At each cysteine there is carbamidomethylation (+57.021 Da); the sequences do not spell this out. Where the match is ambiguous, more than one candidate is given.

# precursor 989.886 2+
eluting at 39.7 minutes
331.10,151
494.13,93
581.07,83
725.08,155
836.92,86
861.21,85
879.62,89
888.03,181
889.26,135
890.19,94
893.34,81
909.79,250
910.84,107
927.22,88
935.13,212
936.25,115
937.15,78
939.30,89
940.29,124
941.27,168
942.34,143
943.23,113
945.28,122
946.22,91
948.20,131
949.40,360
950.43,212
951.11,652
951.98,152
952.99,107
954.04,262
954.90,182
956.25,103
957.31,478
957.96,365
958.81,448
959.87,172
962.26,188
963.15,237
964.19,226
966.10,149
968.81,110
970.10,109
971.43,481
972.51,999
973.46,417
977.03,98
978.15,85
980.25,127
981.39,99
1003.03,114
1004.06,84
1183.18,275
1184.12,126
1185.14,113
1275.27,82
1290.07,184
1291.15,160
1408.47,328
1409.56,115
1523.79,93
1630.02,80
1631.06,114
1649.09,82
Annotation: 331.10 [y3], 494.13 [y4], 581.07 [y5], 725.08 [y7], 888.03 [y8], 1003.03 [y9], 1290.07 [y12], 879.62 [y16²⁺], 861.21 [b8], 957.96 [b9-H2O], 1004.06 [y9+i], 1291.15 [y12+i]
Best match: YGSFSM(ox)GDDDYGSSYPSK (probable)
Modified residues: oxidation on M6; Calculated monoisotopic mass: 1977.7575 Da; Intensity explained: 15%; Bond coverage: 9 of 17; Measured neutral mass: 1977.757 Da; Order not fixed by the main ion series: Y1-G2, S3-M6, G7-D8, G12-S13, P16-K18

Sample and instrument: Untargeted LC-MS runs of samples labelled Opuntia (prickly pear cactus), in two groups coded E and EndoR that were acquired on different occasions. The sample was digested using trypsin. Fragmentation mode: CID. The fragment scans are low resolution (about ±0.5 m/z).